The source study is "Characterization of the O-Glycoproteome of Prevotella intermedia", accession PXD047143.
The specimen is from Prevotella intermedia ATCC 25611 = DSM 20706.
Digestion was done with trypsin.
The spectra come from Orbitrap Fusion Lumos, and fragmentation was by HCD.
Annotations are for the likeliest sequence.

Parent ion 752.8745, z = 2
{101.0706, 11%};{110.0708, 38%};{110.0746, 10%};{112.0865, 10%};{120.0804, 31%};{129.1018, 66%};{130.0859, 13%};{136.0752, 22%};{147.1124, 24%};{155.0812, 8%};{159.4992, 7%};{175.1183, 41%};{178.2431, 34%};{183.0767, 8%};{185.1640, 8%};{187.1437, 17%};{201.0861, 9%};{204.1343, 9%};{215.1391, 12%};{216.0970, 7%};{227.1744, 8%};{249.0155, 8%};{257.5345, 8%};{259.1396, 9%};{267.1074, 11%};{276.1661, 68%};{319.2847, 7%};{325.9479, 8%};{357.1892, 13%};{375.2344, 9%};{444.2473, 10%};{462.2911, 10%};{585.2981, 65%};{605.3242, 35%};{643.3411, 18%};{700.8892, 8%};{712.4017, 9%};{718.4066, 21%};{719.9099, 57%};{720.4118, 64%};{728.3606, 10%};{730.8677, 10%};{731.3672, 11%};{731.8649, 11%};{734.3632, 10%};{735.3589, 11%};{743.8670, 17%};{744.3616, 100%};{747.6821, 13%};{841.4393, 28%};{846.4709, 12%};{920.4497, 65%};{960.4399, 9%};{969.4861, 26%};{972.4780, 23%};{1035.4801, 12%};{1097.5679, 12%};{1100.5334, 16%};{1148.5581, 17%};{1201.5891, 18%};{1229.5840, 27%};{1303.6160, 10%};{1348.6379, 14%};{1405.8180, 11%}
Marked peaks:
mz,ion
175.1183,y1+
276.1661,y2+
920.4497,y7+
1035.4801,y8+
1148.5581,y9+
1348.6379,y11+
357.1892,b3+
585.2981,b5+
728.3606,b6+
841.4393,b7+
972.4780,b8+
1100.5334,b9+
1229.5840,b10+
259.1396,y2-NH3+
1201.5891,a10+
743.8670,prec-H2O++
744.3616,prec-NH3++
101.0706,imm(Q)
112.0865,imm(R-NH3)
Peptide: RAELDE[Methyl]IMQETR, probability 0.90
Elemental formula: C61H105N19O23S | Precursor error: -0.5 ppm | Matched intensity: 43% | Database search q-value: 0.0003 | Observed mass: 1503.734 Da | Residues the ladder does not order: A2-E3